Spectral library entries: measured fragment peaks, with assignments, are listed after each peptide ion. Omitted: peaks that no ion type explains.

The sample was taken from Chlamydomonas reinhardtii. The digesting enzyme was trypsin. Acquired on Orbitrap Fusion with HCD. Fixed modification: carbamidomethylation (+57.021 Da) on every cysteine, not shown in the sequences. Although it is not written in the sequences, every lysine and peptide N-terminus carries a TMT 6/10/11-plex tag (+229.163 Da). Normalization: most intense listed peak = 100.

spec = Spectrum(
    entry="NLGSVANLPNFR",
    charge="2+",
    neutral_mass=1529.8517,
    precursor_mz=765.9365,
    peakList={175.119: (32, "y1"), 230.171: (100, "intact tag"), 344.213: (39, "b1"), 457.299: (17, "b2"), 516.260: (25, "y4-NH3"), 533.289: (13, "y4"), 601.356: (17, "b4"), 700.424: (27, "b5"), 756.938: (23, "prec-H2O(2+)"), 757.427: (47, "prec-NH3(2+)"), 771.460: (19, "b6"), 831.449: (15, "y7"), 885.502: (41, "b7"), 998.577: (42, "b8"), 1017.548: (12, "y9"), 1074.564: (41, "y10"), 1187.656: (36, "y11")}
)
P(correct): 0.99